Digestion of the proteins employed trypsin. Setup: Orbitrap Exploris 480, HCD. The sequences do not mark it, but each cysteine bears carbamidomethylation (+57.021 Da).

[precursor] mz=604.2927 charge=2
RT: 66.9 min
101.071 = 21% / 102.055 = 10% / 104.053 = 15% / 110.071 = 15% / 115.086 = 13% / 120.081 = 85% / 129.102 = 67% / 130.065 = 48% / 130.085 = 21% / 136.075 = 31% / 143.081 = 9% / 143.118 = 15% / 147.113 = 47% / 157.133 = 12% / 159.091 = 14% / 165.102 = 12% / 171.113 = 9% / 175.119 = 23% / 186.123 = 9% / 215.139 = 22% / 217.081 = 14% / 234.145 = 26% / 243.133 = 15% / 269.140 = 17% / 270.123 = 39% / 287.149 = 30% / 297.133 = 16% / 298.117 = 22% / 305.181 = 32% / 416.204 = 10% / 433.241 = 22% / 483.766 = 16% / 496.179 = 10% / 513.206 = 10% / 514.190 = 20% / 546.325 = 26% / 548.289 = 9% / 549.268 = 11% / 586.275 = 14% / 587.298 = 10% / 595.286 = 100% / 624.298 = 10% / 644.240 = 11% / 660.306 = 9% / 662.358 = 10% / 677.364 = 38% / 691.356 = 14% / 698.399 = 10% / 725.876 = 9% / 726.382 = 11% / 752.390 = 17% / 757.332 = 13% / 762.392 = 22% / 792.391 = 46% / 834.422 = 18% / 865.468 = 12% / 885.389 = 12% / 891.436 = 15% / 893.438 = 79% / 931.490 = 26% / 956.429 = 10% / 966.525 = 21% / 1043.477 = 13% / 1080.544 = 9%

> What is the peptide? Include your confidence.
QWTDMLQASK (99%)

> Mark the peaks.
101.07 (a1); 104.05 (imm(M)); 129.10 (y1-H2O); 130.09 (y1-NH3); 147.11 (y1); 159.09 (imm(W)); 217.08 (internal-TD); 234.15 (y2); 287.15 (a2); 297.13 (b2-H2O); 298.12 (b2-NH3); 305.18 (y3); 433.24 (y4); 513.21 (b4-H2O); 514.19 (b4-NH3); 546.33 (y5); 595.29 (precursor-H2O++); 677.36 (y6); 757.33 (b6-H2O); 792.39 (y7); 885.39 (b7-H2O); 893.44 (y8); 956.43 (b8-H2O)

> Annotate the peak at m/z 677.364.
That's y6 at m/z 677.364, in other words the last 6 residues (MLQASK), charge 1+.

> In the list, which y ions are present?
y1, y2, y3, y4, y5, y6, y7 and y8.

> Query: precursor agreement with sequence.
We calculate m/z 604.2924, so the error is +0.4 ppm.

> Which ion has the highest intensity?
m/z 595.286 corresponds to precursor-H2O++, i.e. the whole peptide after loss of water.